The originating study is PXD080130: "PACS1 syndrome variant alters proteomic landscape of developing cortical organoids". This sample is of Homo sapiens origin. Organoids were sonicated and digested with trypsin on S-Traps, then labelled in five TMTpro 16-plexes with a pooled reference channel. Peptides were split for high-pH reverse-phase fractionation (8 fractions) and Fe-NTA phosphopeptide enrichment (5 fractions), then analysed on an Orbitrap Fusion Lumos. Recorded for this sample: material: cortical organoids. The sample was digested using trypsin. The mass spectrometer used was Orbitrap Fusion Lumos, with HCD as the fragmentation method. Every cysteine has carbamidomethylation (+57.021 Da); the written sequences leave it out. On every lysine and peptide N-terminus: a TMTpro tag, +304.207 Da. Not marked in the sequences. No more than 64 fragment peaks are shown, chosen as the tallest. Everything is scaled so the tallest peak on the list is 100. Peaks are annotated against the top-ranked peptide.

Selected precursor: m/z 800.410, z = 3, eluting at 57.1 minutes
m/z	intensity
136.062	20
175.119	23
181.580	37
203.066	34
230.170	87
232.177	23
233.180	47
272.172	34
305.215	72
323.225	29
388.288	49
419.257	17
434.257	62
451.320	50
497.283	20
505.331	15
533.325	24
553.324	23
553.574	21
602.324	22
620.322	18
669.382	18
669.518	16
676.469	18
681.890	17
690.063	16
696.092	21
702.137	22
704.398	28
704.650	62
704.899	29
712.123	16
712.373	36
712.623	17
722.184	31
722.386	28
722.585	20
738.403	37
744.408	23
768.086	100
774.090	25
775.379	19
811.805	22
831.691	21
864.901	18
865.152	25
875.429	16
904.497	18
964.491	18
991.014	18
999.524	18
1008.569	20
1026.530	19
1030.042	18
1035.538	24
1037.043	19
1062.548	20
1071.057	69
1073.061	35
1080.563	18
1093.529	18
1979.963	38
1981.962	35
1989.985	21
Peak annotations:
434.257  b(1) +E
533.325  b(2) +V
669.382  b(6)^2+
964.491  y(6)-H3PO4
1093.529  y(7)-H3PO4
505.331  a(2)
305.215  whole tag
Likeliest peptide: EVKNEES[Phospho]EKEDA
Probability correct: 90%
Monoisotopic mass: 2398.2087 Da | Intensity explained: 12% | Bonds covered: 3 of 11 | Protein match: Large ribosomal subunit protein uL1m (MRPL1, Q9BYD6) | Protein positions: 314-325